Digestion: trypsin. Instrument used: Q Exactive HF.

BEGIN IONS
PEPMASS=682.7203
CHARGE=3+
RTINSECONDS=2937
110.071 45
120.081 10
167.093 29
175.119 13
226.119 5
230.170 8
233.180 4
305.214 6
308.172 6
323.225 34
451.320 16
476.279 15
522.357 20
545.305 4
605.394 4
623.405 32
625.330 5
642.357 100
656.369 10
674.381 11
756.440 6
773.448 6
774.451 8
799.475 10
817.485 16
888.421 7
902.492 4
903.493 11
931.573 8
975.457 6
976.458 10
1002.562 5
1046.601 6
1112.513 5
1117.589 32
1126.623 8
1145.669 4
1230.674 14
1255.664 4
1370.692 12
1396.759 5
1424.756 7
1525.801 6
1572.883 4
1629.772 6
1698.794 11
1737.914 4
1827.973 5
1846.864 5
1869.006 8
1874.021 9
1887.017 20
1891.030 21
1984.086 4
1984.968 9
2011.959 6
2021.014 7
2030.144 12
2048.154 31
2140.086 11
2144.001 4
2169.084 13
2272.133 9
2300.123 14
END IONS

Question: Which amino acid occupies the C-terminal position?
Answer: K = lysine.

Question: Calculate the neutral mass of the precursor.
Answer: That works out to 2045.139 Da: (m/z − 1.00728) × 3.

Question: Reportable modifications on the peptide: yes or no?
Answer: Yes, the peptide has a TMTpro tag on the N-terminus, carbamidomethylation on H10 and a TMTpro tag on K13.

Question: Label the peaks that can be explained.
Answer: 110.071 = imm H | 623.405 = y3 | 522.357 = y2 | 817.485 = y4 | 451.320 = y1 | 476.279 = b2 | 674.381 = b4 | 799.475 = y4-H2O | 656.369 = b4-H2O | 305.214 = tag ion | 773.448 = b5 | 605.394 = y3-H2O | 902.492 = b6

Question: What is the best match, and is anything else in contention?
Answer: [TMTpro]-GNPTVEVDLH[Carbamidomethyl]TAK[TMTpro] [highly likely]

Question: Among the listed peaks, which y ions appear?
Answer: y1, y2, y3 and y4.

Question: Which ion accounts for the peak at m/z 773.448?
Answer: At m/z 773.448: b5, corresponding to the first 5 residues (GNPTV), charge 1+.